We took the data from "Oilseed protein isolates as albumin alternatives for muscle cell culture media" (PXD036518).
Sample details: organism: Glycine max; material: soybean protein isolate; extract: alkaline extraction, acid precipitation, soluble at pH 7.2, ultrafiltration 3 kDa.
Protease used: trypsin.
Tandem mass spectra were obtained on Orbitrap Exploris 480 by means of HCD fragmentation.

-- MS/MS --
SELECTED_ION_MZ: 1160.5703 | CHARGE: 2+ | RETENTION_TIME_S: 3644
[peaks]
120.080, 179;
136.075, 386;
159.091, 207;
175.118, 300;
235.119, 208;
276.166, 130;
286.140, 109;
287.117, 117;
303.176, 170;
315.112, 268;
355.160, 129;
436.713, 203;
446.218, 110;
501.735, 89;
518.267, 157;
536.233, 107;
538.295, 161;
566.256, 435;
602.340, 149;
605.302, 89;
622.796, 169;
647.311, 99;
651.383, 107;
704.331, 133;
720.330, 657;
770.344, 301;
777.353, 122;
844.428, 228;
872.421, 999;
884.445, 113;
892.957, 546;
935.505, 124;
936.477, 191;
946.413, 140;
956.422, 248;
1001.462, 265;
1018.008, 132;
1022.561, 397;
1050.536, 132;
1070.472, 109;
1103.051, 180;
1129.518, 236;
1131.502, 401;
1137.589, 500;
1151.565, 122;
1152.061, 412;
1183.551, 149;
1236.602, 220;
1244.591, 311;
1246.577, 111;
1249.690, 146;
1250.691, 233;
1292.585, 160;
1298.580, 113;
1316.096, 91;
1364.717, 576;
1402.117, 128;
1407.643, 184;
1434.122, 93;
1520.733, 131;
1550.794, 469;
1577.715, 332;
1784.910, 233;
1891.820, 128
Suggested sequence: N(deam)GIYSPHWNLN(deam)ANSVIYVTR - 0.99
Molecular formula: C105H154N28O32; Error: -1.0 ppm; Intensity explained: 46%; Backbone bonds with an ion: 14 of 19
Peak annotations:
  136.075 imm Y
  159.091 imm W
  175.118 y1+
  235.119 int. PH
  276.166 y2+
  286.140 b3+
  536.233 b5+
  538.295 y4+
  651.383 y5+
  770.344 b7+
  844.428 y14++
  884.445 y15-NH3++
  892.957 y15++
  936.477 y16++
  956.422 b8+
  1018.008 y17++
  1022.561 y9+
  1070.472 b9+
  1103.051 y19++
  1137.589 y10+
  1151.565 precursor-H2O++
  1152.061 precursor-NH3++
  1183.551 b10+
  1298.580 b11+
  1364.717 y12+
  1550.794 y13+
  1784.910 y15+